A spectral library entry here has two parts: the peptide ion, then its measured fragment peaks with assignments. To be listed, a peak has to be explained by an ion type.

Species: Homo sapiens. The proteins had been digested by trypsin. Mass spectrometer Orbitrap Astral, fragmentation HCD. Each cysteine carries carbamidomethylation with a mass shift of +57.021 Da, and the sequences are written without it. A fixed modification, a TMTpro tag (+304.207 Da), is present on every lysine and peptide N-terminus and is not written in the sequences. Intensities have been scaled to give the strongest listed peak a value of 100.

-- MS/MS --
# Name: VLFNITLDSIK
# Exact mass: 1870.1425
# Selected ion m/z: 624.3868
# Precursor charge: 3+
mz 120.08 intens 34 (F immonium)
mz 187.14 intens 7 (int. IT-28)
mz 215.14 intens 8 (int. IT)
mz 262.12 intens 13 (int. FN)
mz 305.22 intens 7 (whole tag)
mz 404.28 intens 22 (b1)
mz 451.32 intens 50 (y1)
mz 517.37 intens 42 (b2)
mz 564.40 intens 21 (y2)
mz 636.44 intens 7 (a3)
mz 651.44 intens 19 (y3)
mz 664.43 intens 33 (b3)
mz 750.48 intens 6 (a4)
mz 766.46 intens 17 (y4)
mz 778.48 intens 100 (b4)
mz 879.54 intens 6 (y5)
mz 891.56 intens 21 (b5)
mz 992.62 intens 10 (b6)
ID confidence: 0.99

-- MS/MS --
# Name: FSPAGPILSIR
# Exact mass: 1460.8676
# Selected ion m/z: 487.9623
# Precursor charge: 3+
mz 120.08 intens 8 (F immonium)
mz 141.10 intens 7 (int. PA-28)
mz 155.08 intens 15 (int. GP)
mz 169.10 intens 4 (int. PA)
mz 173.13 intens 5 (int. LS-28)
mz 175.12 intens 25 (y1)
mz 183.15 intens 32 (int. PI-28)
mz 201.12 intens 4 (int. LS)
mz 211.14 intens 10 (int. PI)
mz 268.16 intens 5 (int. GPI)
mz 271.18 intens 6 (y2-17)
mz 305.21 intens 7 (whole tag)
mz 349.73 intens 8 (y6^2)
mz 375.23 intens 20 (y3)
mz 424.29 intens 7 (a1)
mz 452.28 intens 30 (b1)
mz 471.29 intens 6 (y4-17)
mz 511.32 intens 8 (a2)
mz 521.30 intens 41 (b2-18)
mz 539.31 intens 100 (b2)
mz 601.40 intens 27 (y5)
mz 679.41 intens 11 (a4)
mz 698.46 intens 47 (y6)
mz 707.40 intens 24 (b4)
mz 755.47 intens 36 (y7)
mz 764.42 intens 41 (b5)
mz 826.51 intens 18 (y8)
ID confidence: 0.99